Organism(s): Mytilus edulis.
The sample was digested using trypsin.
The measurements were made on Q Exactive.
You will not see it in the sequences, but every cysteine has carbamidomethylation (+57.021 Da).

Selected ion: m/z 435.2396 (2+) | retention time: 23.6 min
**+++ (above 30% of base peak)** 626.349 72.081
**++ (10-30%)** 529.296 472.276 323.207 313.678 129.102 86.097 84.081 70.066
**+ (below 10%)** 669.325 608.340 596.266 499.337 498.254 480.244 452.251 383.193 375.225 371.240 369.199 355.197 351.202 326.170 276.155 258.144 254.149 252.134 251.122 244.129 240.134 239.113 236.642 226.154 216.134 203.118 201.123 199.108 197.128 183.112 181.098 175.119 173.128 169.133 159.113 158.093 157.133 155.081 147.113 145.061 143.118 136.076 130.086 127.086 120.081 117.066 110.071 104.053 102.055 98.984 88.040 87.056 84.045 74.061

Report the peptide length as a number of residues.
It contains 9 residues.

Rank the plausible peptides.
SGVPGPVEK, 99%

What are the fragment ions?
mz,ion
72.081,imm(V)
626.349,y6+
70.066,imm(P)
313.678,y6++
129.102,y1-H2O+
529.296,y5+
84.081,imm(K-NH3)
472.276,y4+
155.081,int(PG)
351.202,int(VPGP)
147.113,y1+
145.061,b2+
480.244,int(PGPVE)
276.155,y2+
169.133,int(VP-CO)
130.086,y1-NH3+
258.144,y2-H2O+
244.129,b3+
326.170,int(PVE)
84.045,imm(E-H2O)
197.128,int(VP)
608.340,y6-H2O+
252.134,int(PGP)
117.066,a2+
102.055,imm(E)
383.193,int(GPVE)
127.086,int(PG-CO)
254.149,int(GVP)
375.225,y3+
216.134,a3+
236.642,y4++

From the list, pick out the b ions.
b2 and b3.

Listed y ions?
y1, y2, y3, y4, y5 and y6.